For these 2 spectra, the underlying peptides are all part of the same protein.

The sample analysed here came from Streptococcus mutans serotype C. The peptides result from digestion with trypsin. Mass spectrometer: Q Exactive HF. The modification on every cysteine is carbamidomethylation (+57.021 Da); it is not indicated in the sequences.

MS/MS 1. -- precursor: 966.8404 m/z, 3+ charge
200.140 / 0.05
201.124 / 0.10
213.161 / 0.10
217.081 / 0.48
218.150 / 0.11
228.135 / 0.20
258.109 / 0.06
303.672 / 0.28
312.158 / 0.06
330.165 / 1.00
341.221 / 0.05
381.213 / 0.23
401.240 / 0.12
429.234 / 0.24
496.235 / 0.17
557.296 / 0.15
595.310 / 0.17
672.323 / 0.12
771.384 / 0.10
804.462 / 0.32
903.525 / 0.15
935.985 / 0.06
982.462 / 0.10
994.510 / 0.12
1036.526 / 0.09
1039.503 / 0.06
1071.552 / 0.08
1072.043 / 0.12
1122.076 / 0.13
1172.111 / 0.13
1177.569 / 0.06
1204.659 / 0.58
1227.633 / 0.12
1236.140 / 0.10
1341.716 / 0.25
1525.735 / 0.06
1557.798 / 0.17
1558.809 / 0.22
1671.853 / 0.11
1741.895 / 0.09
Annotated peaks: 218.150 is y_2 +AK, 381.213 is y_3 +Y, 496.235 is y_4 +D, 595.310 is y_5 +V, 994.510 is y_9, 1204.659 is y_11 +PL, 1741.895 is y_16, 935.985 is y_17 2+ +E, 1071.552 is y_20 2+ +ASL, 1122.076 is y_21 2+ +T, 217.081 is b_2 +TD, 330.165 is b_3 +L, 429.234 is b_4 +V, 557.296 is b_5 +Q, 1341.716 is b_13, 1557.798 is b_15 +SE, 200.140 is y_2-H2O, 201.124 is y_2-NH3, 312.158 is b_3-H2O, 401.240 is a_4, 213.161 is internal LV, 228.135 is internal VQ, 1558.809 is b_15 isotope
Best match: TDLVQVTASLEALSEHPLSQAIVDYAK, 99%

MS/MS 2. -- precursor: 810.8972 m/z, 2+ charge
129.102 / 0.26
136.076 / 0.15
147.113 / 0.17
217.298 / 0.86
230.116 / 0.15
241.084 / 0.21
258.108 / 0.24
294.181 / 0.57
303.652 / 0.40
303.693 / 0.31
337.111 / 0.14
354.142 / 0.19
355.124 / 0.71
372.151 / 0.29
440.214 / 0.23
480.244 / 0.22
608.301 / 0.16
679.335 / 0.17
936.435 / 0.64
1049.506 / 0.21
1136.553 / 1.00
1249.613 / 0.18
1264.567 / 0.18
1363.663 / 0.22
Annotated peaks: 147.113 is y_1 +K, 294.181 is y_2 +F, 480.244 is y_4 +AD, 608.301 is y_5 +Q, 679.335 is y_6 +A, 936.435 is y_8 +EQ, 1049.506 is y_9 +L, 1136.553 is y_10 +S, 1363.663 is y_12 +NI, 258.108 is b_2 +QE, 372.151 is b_3 +N, 129.102 is y_1-H2O, 241.084 is b_2-NH3, 354.142 is b_3-H2O, 355.124 is b_3-NH3, 230.116 is a_2
Best match: QENISLEQAQADFK, 99%

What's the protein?
Copper-exporting P-type ATPase (IGS65_005740, A0AAX1K0A7).

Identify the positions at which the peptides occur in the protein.
TDLVQVTASLEALSEHPLSQAIVDYAK (455-481), QENISLEQAQADFK (520-533).

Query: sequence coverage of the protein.
6% of the sequence (41 out of 742 residues).